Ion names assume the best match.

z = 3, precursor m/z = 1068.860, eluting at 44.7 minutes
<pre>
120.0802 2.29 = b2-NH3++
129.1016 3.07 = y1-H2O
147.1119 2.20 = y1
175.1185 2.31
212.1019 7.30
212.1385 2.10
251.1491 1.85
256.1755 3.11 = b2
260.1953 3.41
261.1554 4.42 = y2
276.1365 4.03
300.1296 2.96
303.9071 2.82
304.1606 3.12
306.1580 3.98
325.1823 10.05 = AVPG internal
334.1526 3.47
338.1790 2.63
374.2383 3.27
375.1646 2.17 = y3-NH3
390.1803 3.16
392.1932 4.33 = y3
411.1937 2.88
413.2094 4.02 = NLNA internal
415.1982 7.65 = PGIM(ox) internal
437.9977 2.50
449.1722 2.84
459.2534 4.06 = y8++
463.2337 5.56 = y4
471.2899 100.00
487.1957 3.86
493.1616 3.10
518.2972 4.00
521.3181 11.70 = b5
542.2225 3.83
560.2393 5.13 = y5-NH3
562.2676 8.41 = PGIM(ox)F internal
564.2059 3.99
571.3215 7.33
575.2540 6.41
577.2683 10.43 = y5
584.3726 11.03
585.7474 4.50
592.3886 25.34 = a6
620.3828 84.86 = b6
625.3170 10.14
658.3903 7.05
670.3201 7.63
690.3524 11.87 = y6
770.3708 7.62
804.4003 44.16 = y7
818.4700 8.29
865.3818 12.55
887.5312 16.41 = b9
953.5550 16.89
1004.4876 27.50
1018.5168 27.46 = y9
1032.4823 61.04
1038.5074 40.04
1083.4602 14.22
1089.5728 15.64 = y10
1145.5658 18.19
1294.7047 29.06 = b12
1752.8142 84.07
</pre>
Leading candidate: RVPPAVPGIM(ox)FLSGGQSEM(ox)EATLNLNAMNK, fairly confident
Mods: oxidation on M10 and oxidation on M19; Formula: C137H226N38O44S3; Calculated mass: 3203.5777 Da; Bond coverage: 15 of 29; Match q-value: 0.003; From protein: Fructose-bisphosphate aldolase (A6XGS0)

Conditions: This one is from Polytomella sp. SAG 198.80. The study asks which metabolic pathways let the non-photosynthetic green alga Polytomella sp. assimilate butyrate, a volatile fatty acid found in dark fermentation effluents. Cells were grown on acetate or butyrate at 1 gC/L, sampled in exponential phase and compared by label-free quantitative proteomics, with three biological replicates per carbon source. Sample details: strain: SAG 198.80; material: cells; medium: HAP medium with acetate (1 gC/L); time: exponential growth phase. Enzyme used for proteolysis: trypsin. The peptides were measured on Q Exactive HF.